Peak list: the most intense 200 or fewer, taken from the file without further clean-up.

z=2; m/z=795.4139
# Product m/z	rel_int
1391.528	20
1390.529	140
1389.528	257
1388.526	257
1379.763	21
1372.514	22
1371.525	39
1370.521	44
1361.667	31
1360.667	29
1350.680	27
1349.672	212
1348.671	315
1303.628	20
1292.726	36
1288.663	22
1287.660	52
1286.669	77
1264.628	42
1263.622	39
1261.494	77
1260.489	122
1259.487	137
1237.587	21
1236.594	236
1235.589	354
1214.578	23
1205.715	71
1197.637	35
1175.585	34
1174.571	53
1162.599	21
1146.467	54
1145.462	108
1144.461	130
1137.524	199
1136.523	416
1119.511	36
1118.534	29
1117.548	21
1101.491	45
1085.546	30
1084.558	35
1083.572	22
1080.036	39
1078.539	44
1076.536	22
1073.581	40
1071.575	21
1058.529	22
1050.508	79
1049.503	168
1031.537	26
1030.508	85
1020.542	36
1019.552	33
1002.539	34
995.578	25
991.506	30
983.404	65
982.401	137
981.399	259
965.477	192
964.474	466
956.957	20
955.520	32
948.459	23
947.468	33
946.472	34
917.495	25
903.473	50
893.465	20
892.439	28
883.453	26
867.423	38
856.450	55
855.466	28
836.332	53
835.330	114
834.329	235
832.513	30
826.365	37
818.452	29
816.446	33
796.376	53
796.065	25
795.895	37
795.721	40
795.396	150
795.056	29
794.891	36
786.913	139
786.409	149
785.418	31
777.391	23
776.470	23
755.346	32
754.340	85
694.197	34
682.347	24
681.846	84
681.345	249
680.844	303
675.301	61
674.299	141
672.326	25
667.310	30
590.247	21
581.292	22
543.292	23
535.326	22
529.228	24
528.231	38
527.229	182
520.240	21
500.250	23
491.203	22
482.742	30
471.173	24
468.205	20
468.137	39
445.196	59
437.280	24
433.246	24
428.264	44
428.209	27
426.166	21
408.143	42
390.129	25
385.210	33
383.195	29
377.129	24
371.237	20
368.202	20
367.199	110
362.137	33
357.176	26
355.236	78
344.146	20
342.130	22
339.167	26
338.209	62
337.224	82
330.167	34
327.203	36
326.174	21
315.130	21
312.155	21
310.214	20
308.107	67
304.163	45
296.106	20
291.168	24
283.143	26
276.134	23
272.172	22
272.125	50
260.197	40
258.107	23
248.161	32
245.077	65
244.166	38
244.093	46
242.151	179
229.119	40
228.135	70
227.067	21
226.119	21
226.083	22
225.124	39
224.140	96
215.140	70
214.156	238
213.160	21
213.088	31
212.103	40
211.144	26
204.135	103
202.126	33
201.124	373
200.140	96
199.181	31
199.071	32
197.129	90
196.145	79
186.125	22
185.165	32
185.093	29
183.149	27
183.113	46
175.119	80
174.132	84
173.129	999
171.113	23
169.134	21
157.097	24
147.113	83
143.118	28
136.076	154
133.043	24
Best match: QIIVD[+57.0215]PLSFSEER
Match confidence: 90%
Modifications: carbamidomethylation on D5 | Molecular formula: C70H112N18O24 | Calculated monoisotopic mass: 1588.8097 Da | Precursor error: +2.2 ppm | Explained intensity: 29% | Bonds covered: 10 of 12 | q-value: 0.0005 | Protein: Catenin alpha-1 (CTNNA1, P35221) | Position in protein: 288-300 | Species: Homo sapiens | Measured neutral mass: 1588.813 Da | Order not shown by the fragments: Q1-I2, S10-E11
Assigned peaks: y(1) = 175.119, a(2) = 214.156, b(2)-H2O = 224.140, b(2)-NH3 = 225.124, b(2) = 242.151, y(2) = 304.163, b(3)-H2O = 337.224, b(3)-NH3 = 338.209, b(3) = 355.236, internal-D[+57.0215]PL = 383.195, internal-IVD[+57.0215] = 385.210, b(4)-NH3 = 437.280, y(8)++ = 482.742, y(4) = 520.240, y(5) = 667.310, y(6) = 754.340, y(6) isotope = 755.346, parent-H2O++ = 786.409, parent-H2O++ isotope = 786.913, y(7) = 867.423, y(8)-H2O = 946.472, y(8)-H2O isotope = 947.468, y(8) = 964.474, y(8) isotope = 965.477, y(9)-NH3 = 1119.511, y(9) = 1136.523, y(9) isotope = 1137.524, y(10) = 1235.589, y(10) isotope = 1236.594, y(10) 2nd isotope = 1237.587, b(11) = 1286.669, y(11) = 1348.671, y(11) isotope = 1349.672, y(11) 2nd isotope = 1350.680

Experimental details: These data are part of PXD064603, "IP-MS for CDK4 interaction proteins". Species: Homo sapiens. Conditions of this sample: strain: HEK-293T; material: cells; genotype: Flag empty vector; treatment: anti-Flag immunoprecipitation; time: 48 h after transfection; extract: Flag M2-agarose pull-down, SDS-PAGE. Enzymatic digestion was performed using trypsin. Instrument used: Orbitrap Fusion Lumos. Fragmentation used: HCD.